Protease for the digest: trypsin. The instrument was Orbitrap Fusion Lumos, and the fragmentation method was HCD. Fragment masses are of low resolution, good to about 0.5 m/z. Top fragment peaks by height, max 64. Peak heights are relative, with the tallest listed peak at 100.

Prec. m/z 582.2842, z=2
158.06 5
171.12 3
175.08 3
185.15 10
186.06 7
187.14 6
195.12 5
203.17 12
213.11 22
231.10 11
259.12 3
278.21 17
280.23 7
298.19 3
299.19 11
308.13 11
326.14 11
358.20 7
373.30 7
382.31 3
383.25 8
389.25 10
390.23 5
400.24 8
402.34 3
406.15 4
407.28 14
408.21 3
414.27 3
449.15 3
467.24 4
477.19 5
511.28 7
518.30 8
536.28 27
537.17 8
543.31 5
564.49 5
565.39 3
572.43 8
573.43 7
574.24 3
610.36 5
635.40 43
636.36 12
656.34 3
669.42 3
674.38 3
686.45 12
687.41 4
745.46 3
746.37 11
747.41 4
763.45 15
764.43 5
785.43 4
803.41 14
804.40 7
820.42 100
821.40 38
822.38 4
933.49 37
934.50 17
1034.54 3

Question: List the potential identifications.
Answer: {"ETLGQVEEMK": "99%"}

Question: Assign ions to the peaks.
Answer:
- 203.17: a2
- 213.11: b2-H2O
- 231.10: b2
- 278.21: y2
- 326.14: b3-H2O
- 373.30: a4
- 382.31: y6++
- 383.25: b4-H2O
- 389.25: y3-H2O
- 407.28: y3
- 408.21: y3 isotope
- 467.24: y8++
- 511.28: b5-H2O
- 518.30: y4-H2O
- 536.28: y4
- 537.17: y4 isotope
- 610.36: b6-H2O
- 635.40: y5
- 636.36: y5 isotope
- 745.46: y6-H2O
- 746.37: y6-NH3
- 747.41: y6-NH3 isotope
- 763.45: y6
- 764.43: y6 isotope
- 803.41: y7-NH3
- 804.40: y7-NH3 isotope
- 820.42: y7
- 821.40: y7 isotope
- 933.49: y8
- 934.50: y8 isotope
- 1034.54: y9

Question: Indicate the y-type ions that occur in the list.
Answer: y2, y3, y4, y5, y6, y7, y8 and y9.